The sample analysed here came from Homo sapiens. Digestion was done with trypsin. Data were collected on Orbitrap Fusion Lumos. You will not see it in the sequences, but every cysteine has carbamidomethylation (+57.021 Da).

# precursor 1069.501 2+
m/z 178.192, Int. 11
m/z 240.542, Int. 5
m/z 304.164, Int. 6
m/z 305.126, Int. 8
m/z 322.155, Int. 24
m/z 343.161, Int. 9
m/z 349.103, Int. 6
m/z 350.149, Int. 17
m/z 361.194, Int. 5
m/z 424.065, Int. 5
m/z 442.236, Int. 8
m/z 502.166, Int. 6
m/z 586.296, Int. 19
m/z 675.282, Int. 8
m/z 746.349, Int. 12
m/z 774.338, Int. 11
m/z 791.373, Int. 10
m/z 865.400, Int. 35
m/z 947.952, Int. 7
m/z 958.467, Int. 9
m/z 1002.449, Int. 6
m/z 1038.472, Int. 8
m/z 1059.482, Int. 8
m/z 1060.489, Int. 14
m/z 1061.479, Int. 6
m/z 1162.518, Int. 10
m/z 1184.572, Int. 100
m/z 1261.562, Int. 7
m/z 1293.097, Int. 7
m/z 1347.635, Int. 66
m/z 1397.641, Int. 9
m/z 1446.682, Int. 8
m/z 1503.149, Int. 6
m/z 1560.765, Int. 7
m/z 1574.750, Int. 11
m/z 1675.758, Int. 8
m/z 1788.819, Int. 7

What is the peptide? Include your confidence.
WYLDNVYPEMQISGSHAK [0.99]

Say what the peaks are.
a2 = 322.155; internal LDN = 343.161; b2 = 350.149; y4 = 442.236; y6 = 586.296; b5-17 = 675.282; b6-17 = 774.338; b6 = 791.373; y9 = 958.467; parent-18(2+) = 1060.489; b9-18 = 1162.518; y11 = 1184.572; y12 = 1347.635; y13 = 1446.682; y14 = 1560.765; y15 = 1675.758